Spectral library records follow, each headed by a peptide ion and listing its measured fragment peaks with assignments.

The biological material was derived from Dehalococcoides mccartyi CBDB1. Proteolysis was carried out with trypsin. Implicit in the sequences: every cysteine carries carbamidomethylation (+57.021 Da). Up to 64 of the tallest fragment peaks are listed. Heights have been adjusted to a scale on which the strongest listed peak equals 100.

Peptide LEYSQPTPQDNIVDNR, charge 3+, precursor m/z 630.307
120.080	7	?
127.050	6	?
136.076	10	imm Y
171.113	9	?
175.119	9	y1+
185.165	30	?
199.108	7	?
210.025	13	?
213.160	18	?
215.139	20	a2+
226.118	8	?
243.134	30	b2+
256.093	30	?
262.151	7	?
274.104	13	?
277.118	11	?
289.162	29	y2+
341.146	9	int. PQD
361.150	8	int. YSQ-H2O
376.149	9	?
379.161	8	int. YSQ
387.195	6	?
404.189	12	y3+
406.197	7	b3+
421.171	13	?
442.277	11	?
491.258	14	?
493.231	7	b4+
503.258	44	y4+
527.252	12	y9-NH3++
535.766	66	y9++
540.244	10	?
550.230	8	?
555.360	6	?
565.265	14	?
603.277	11	b5-H2O+
609.290	7	?
616.341	10	y5+
620.848	8	?
621.288	21	b5+
625.811	9	y11-H2O++
634.817	13	y11++
670.390	17	?
674.301	7	?
675.287	22	?
692.311	100	?
730.386	10	y6+
755.404	10	?
757.420	11	?
773.416	9	?
819.386	8	b7+
820.383	12	?
821.377	9	?
824.365	11	?
839.381	73	?
845.410	21	y7+
919.453	12	?
971.400	7	?
986.448	32	?
1028.533	31	?
1046.548	8	?
1053.494	10	y9-NH3+
1070.523	58	y9+
1268.619	7	y11+
How sure: 99%

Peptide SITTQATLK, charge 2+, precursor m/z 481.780
129.102	2	y1-H2O+
130.086	2	y1-NH3+
147.113	4	y1+
173.129	100	a2+
173.456	6	?
175.108	2	int. TT-CO
175.119	2	?
180.102	2	?
185.165	1	?
192.868	2	?
200.139	6	?
201.123	14	b2+
202.082	2	?
203.103	2	int. TT
210.026	2	?
215.139	2	int. IT
228.135	2	?
234.145	2	?
283.138	2	?
284.161	2	b3-H2O+
295.161	2	?
302.172	4	b3+
327.418	2	?
331.162	2	int. TTQ
332.711	5	?
361.245	6	y3+
368.680	2	?
372.717	2	y7-H2O++
375.171	2	?
381.237	12	?
415.234	2	?
432.283	5	y4+
444.190	1	?
444.681	6	?
450.242	2	?
460.748	2	?
464.580	1	?
472.774	4	parent-H2O++
473.276	5	?
473.736	1	?
485.238	2	?
503.248	2	?
515.283	2	?
525.314	7	?
539.093	1	?
543.318	2	y5-NH3+
560.343	8	y5+
567.361	2	?
589.313	17	?
598.320	4	?
647.300	2	?
661.388	15	y6+
664.413	2	?
672.350	4	?
718.411	2	?
719.411	7	?
726.416	4	?
736.352	5	?
744.426	4	y7-H2O+
754.410	2	?
761.468	3	?
762.436	98	y7+
809.046	2	?
911.825	2	?
How sure: 99%

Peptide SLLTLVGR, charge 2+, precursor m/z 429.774
133.086	3	?
142.123	1	?
149.045	4	?
167.056	3	?
173.129	100	a2+
173.456	1	?
175.097	1	?
175.119	5	y1+
177.112	2	?
185.165	1	?
187.144	6	int. LT-CO
197.129	2	int. LT-H2O
199.181	2	int. LL-CO
201.124	33	b2+
215.114	2	y2-NH3+
215.139	7	int. LT
219.123	3	?
225.043	1	?
227.176	1	int. LL
232.141	7	y2+
263.150	3	?
269.187	2	?
284.161	1	?
310.213	3	int. LLT-H2O
314.183	3	y3-NH3+
314.208	5	b3+
320.711	4	y6-H2O++
328.224	1	int. LLT
329.716	1	y6++
331.209	18	y3+
341.019	2	?
359.029	41	?
371.228	1	int. TLVG
377.254	1	y7-H2O++
395.229	2	?
397.245	3	b4-H2O+
413.238	9	?
415.255	2	b4+
420.771	1	parent-H2O++
444.293	30	y4+
501.316	2	?
527.331	2	y5-H2O+
545.341	86	y5+
555.326	4	?
640.415	12	y6-H2O+
658.426	98	y6+
How sure: 99%

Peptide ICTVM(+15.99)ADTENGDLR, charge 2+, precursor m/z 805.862
131.118	4	?
155.118	5	?
173.129	5	int. TV-CO
175.119	7	y1+
183.113	3	int. TV-H2O
201.123	3	int. TV
246.127	9	a2+
257.096	10	?
262.086	3	int. CT
266.150	3	?
274.122	52	b2+
284.161	23	?
288.203	41	y2+
331.144	3	?
343.144	6	int. CTV-H2O
348.159	5	int. TVM(+15.99)
357.159	24	b3-H2O+
361.154	6	int. CTV
375.170	32	b3+
403.231	3	y3+
428.233	4	?
430.212	3	?
446.245	5	a4+
456.228	21	b4-H2O+
460.252	8	y4+
474.238	9	b4+
508.190	10	int. CTVM(+15.99)
569.247	13	y10++
574.295	18	y5+
593.280	3	a5+
603.261	3	b5-H2O+
618.781	7	y11++
621.275	8	b5+
628.307	4	?
637.807	3	?
660.299	10	y12-H2O++
669.304	7	y12++
674.300	3	b6-H2O+
692.311	4	b6+
703.338	12	y6+
717.321	6	y13-CH4SO++
740.314	5	y13-H2O++
740.814	6	y13-H2O++ isotope
749.320	25	y13++
751.351	6	?
765.358	3	?
773.863	21	parent-CH4SO++
796.856	15	parent-H2O++
830.478	3	?
901.404	3	y8-H2O+
919.414	48	y8+
990.450	75	y9+
1073.488	29	y10-CH4SO+
1119.477	5	y10-H2O+
1137.486	100	y10+
1172.557	10	y11-CH4SO+
1236.554	38	y11+
1273.602	20	y12-CH4SO+
1319.587	4	y12-H2O+
1320.601	4	y12-H2O+ isotope
1323.527	4	b12+
1337.602	75	y12+
1347.587	3	?
1497.636	3	y13+
How sure: 99%

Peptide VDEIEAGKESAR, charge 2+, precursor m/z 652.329
129.858	7	?
162.807	7	?
175.119	10	y1+
180.102	9	?
187.108	8	a2+
215.103	25	b2+
232.750	7	?
245.076	13	int. DE
258.146	7	int. KE
259.746	8	?
291.040	8	?
301.186	12	?
302.257	7	?
306.947	8	?
329.500	8	?
333.189	11	y3+
344.145	63	b3+
346.990	12	?
358.160	11	int. DEI
359.029	14	?
361.646	7	?
424.218	12	y8++
429.236	13	a4+
430.090	14	?
431.087	9	?
453.453	8	?
457.229	11	b4+
462.231	13	y4+
464.103	7	?
475.004	9	?
480.759	31	y9++
487.204	8	int. DEIE
494.042	7	?
497.577	7	?
536.276	24	y10-H2O++
545.281	52	y10++
552.419	10	?
556.196	10	?
573.793	16	?
578.549	7	?
593.791	9	y11-H2O++
599.614	8	?
602.794	48	y11++
605.255	11	?
631.305	10	?
643.322	20	parent-H2O++
644.296	14	?
644.815	8	?
647.346	52	y6+
657.315	10	b6+
718.385	76	y7+
745.853	8	?
829.412	12	y8-H2O+
834.399	8	?
847.427	100	y8+
851.850	8	?
862.267	8	?
905.432	14	?
960.512	33	y9+
1024.468	18	?
1089.545	9	y10+
1190.200	8	?
1204.572	10	y11+
1205.600	9	?
How sure: 99%